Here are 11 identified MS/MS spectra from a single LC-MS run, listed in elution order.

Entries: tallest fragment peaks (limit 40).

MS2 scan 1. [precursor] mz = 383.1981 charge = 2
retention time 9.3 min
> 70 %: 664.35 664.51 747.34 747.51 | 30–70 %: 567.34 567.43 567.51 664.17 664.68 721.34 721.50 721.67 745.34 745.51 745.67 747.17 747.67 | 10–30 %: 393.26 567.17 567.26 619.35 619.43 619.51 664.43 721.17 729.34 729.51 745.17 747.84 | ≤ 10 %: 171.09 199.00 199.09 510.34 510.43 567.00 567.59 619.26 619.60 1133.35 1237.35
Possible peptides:
#1 TPGHPEK, probability 90%
Explained intensity: 15%
Peaks accounted for:
| m/z | ion |
|---|---|
| 171.09 | a2 |
| 199.09 | b2 |
| 393.26 | b4 |
| 510.34 | y4 |
| 567.34 | y5 |
| 619.43 | b6 |
| 664.51 | y6 |

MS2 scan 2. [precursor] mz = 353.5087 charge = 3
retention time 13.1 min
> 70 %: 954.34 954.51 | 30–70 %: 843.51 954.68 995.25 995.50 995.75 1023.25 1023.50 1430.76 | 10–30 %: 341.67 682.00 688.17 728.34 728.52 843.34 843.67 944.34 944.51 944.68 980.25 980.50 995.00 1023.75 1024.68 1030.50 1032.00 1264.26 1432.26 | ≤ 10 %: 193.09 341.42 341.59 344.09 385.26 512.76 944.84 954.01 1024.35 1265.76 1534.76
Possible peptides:
#1 NTDITETHK, probability 90%
Explained intensity: 9%
Peaks accounted for:
| m/z | ion |
|---|---|
| 193.09 | y3++ |
| 385.26 | y3 |
| 728.52 | y6 |
| 843.51 | y7 |
| 944.51 | y8 |

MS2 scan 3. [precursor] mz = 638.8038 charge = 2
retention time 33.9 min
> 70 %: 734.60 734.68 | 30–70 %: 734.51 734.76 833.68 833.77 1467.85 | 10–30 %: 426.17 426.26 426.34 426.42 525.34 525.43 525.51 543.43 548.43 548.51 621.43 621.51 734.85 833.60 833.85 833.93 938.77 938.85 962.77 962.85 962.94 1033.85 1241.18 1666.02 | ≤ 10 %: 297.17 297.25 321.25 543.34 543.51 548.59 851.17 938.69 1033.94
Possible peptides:
#1 ENAEVGENLSSK, probability 90%
Explained intensity: 29%
Peaks accounted for:
| m/z | ion |
|---|---|
| 297.25 | b3-H2O |
| 321.25 | y3 |
| 426.34 | b4-H2O |
| 525.43 | b5-H2O |
| 543.43 | b5 |
| 548.51 | y5 |
| 734.60 | y7 |
| 833.68 | y8 |
| 938.77 | b9-H2O |
| 962.85 | y9 |
| 1033.85 | y10 |

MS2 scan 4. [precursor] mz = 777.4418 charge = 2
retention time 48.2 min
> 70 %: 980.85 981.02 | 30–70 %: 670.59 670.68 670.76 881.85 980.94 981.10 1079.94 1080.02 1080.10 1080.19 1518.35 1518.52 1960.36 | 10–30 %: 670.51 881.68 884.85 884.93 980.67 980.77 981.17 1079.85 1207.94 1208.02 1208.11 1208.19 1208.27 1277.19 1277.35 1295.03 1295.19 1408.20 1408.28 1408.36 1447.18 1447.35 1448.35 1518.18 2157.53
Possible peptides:
#1 RQAVTNPNVVQSIK, probability 90%
Explained intensity: 26%
Peaks accounted for:
| m/z | ion |
|---|---|
| 670.68 | b6 |
| 881.85 | b8 |
| 884.85 | y8 |
| 980.85 | b9 |
| 1080.02 | b10 |
| 1208.11 | b11 |
| 1295.03 | b12 |
| 1408.20 | b13 |

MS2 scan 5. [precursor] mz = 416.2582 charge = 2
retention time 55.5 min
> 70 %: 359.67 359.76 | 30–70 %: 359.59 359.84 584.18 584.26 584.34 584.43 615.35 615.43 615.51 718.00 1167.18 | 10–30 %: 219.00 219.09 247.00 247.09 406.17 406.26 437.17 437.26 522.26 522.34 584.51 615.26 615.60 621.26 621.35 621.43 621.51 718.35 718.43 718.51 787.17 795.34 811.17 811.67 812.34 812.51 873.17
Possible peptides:
#1 IPVYAIR, probability 90%
Explained intensity: 14%
Peaks accounted for:
| m/z | ion |
|---|---|
| 359.67 | y6++ |
| 522.34 | y4 |
| 621.35 | y5 |
| 718.43 | y6 |

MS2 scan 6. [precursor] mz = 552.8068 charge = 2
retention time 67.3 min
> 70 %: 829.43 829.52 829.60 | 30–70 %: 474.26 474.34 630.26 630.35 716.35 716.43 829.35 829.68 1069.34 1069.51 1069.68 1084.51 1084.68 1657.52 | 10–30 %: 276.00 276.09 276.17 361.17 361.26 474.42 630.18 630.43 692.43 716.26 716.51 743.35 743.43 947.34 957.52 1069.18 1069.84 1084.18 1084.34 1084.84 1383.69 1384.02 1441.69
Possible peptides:
#1 FQINELVNK, probability 90%
Explained intensity: 17%
Peaks accounted for:
| m/z | ion |
|---|---|
| 276.09 | b2 |
| 361.26 | a3 |
| 716.43 | y6 |
| 829.52 | y7 |
| 957.52 | y8 |

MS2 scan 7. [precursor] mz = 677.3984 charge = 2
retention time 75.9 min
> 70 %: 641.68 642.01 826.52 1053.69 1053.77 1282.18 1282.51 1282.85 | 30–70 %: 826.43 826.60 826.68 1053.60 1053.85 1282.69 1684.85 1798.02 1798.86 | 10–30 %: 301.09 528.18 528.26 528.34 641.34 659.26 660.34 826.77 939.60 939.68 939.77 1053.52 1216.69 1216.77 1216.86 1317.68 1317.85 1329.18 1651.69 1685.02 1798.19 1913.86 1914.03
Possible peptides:
#1 HYNIPVVIIGTK, probability 90%
Explained intensity: 16%
Peaks accounted for:
| m/z | ion |
|---|---|
| 301.09 | b2 |
| 528.26 | b4 |
| 826.52 | y8 |
| 939.68 | y9 |
| 1053.69 | y10 |
| 1216.77 | y11 |

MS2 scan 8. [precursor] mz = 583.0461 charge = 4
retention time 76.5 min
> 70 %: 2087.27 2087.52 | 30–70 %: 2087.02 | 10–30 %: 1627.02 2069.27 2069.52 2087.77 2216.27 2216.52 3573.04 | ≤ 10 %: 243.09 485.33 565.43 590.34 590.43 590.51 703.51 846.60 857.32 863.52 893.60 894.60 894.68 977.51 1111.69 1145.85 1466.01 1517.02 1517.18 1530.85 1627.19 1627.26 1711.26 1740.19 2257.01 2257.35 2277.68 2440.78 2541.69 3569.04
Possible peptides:
#1 LEFINHDNKELLC(+57.02)LTNNNK, probability 99%
Explained intensity: 37%
Peaks accounted for:
| m/z | ion |
|---|---|
| 485.33 | b4-H2O |
| 590.43 | y5 |
| 703.51 | y6 |
| 846.60 | y7-NH3 |
| 857.32 | y14++ |
| 863.52 | y7 |
| 1111.69 | b9 |
| 1627.02 | b13 |
| 1740.19 | b14 |
| 2069.27 | b17 |
| 2087.27 | y17 |
| 2216.52 | y18 |

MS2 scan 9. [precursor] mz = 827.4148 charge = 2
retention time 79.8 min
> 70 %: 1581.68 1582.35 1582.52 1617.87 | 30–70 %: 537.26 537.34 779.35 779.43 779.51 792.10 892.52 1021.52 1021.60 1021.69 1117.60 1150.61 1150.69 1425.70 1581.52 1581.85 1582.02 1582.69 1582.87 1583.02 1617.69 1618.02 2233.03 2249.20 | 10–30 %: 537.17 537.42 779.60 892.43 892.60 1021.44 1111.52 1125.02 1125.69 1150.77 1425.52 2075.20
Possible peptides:
#1 IDSSTEEIEISFVGK, probability 90%
Explained intensity: 16%
Peaks accounted for:
| m/z | ion |
|---|---|
| 537.26 | y5 |
| 779.43 | y7 |
| 892.52 | y8 |
| 1021.60 | y9 |
| 1117.60 | b10 |
| 1150.61 | y10 |
| 1425.70 | y13 |

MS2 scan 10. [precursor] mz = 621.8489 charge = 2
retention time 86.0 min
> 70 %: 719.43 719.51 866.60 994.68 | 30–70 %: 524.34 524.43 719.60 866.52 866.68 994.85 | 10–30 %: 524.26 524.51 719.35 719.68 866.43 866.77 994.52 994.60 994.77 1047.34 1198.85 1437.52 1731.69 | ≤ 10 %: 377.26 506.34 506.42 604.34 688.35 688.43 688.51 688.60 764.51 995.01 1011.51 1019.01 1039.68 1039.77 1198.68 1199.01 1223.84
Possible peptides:
#1 TFKFPFSAIGK, probability 90%
Explained intensity: 32%
Peaks accounted for:
| m/z | ion |
|---|---|
| 377.26 | b3 |
| 506.42 | b4-H2O |
| 524.34 | b4 |
| 719.51 | y7 |
| 866.60 | y8 |
| 994.68 | y9 |
| 1011.51 | a9 |
| 1039.68 | b9 |

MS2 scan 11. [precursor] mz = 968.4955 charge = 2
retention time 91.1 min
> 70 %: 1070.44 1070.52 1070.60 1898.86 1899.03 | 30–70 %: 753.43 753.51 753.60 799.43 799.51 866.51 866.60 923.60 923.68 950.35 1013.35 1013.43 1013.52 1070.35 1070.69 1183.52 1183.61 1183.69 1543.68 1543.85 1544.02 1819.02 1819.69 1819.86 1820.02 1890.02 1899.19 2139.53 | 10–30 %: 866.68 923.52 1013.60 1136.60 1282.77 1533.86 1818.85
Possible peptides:
#1 AGIEALVVIGGDGSYMGAQK, probability 90%
Explained intensity: 22%
Peaks accounted for:
| m/z | ion |
|---|---|
| 753.51 | b8 |
| 866.60 | b9 |
| 923.60 | b10 |
| 1013.43 | y10 |
| 1070.52 | y11 |
| 1183.61 | y12 |
| 1282.77 | y13 |
| 1533.86 | b16 |

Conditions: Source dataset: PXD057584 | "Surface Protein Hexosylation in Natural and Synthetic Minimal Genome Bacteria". The study's record names Mycoplasmoides genitalium G37 and Mycoplasma mycoides subsp. capri str. GM12. The study tests whether the surface protein hexosylation system, which uses hexoses cleaved from exogenous oligosaccharides, is conserved in minimal-genome mycoplasmas, including the synthetic minimal bacterium JCVI-Syn3A. Membrane-enriched proteins were digested and analysed by LC-MS/MS to find hexosylated peptides and sites. Conditions of this sample: strain: JCVI-Syn3A; material: membrane-enriched cell fraction; genotype: synthetic minimal genome; medium: SP4 medium with 3 mg/mL maltose; time: stationary phase; extract: trypsin/Lys-C digest, C18 cleanup. Enzymatic digestion was performed using trypsin. MS used: LTQ Orbitrap Velos Pro. MS2 resolution: low (0.5 m/z tolerance).